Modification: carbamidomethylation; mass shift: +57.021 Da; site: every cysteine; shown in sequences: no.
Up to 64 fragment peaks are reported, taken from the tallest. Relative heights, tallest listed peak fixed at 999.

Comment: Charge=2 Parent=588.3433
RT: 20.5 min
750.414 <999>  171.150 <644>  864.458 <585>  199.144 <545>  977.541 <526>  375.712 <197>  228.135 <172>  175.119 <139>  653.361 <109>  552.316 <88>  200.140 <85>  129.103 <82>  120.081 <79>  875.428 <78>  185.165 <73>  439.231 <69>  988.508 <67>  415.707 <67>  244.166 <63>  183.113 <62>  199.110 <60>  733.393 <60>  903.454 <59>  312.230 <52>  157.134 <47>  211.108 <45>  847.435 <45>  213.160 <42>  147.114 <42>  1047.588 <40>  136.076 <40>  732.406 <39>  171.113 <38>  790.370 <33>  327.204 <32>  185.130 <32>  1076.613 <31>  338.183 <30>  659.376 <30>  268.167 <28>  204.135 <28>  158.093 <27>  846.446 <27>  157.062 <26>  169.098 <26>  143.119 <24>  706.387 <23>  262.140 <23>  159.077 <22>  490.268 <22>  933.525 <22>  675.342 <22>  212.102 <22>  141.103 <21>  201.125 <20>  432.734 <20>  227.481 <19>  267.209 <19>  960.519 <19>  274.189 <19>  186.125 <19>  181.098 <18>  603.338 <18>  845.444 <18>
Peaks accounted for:
mz,ion
175.119,y1 +R
338.183,y2 +Y
439.231,y3 +T
552.316,y4 +L
653.361,y5 +T
750.414,y6 +P
375.712,y6(2+)
864.458,y7 +N
432.734,y7(2+)
977.541,y8 +I
1076.613,y9 +V
199.144,b2 +VV
312.230,b3 +I
158.093,y1-NH3
732.406,y6-H2O
733.393,y6-NH3
846.446,y7-H2O
847.435,y7-NH3
960.519,y8-NH3
171.150,a2
185.165,int VI-CO
200.140,int IN-CO
212.102,int NP
213.160,int VI
228.135,int IN
327.204,int VIN
136.076,imm(Y)
Candidates, best first: {"VVINPTLTYR": "99%"}
Modifications: none | Molecular formula: C54H90N14O15 | Calculated monoisotopic mass: 1174.6710 Da | Precursor error: +0.9 ppm | Intensity explained: 78% | Cleavages seen: 9 of 9 | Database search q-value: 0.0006 | Observed mass: 1174.672 Da | Order not shown by the fragments: none

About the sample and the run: Digestion: trypsin. The peptide ions were fragmented by HCD; the mass spectrometer was Q Exactive HF.